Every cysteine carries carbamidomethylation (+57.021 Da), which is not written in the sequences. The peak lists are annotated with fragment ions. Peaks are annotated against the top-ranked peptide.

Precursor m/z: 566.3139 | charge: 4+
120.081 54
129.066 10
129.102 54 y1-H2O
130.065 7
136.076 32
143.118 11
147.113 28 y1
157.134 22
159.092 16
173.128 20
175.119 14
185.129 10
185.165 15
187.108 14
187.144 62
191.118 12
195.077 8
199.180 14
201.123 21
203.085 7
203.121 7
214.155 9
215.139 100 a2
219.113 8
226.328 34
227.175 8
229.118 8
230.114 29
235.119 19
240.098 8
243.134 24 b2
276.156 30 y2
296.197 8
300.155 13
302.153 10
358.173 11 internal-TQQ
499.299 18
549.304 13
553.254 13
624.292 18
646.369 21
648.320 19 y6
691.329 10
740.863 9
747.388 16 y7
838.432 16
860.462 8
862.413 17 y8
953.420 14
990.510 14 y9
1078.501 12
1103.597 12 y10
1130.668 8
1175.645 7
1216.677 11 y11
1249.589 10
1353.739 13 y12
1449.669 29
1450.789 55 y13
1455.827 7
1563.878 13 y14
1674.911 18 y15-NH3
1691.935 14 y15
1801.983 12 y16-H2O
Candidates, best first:
1. ELVTQQLPHLLKDVGSLDEK (almost certain, 99%)
Molecular formula: C100H168N26O33
Mass error: -0.1 ppm
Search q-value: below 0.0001
Protein match: S100 calcium binding protein A13 (S100a13, A0ABK0L907)
Protein positions: 40-59
Neutral mass: 2261.226 Da

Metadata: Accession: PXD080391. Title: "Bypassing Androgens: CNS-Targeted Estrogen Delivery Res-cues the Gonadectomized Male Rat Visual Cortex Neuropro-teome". Organism of origin: Rattus norvegicus. Sample details: strain: Brown Norway; material: visual cortex; treatment: orchiectomy. The protein sample was treated with trypsin for digestion. For these measurements the instrument was Orbitrap Exploris 480.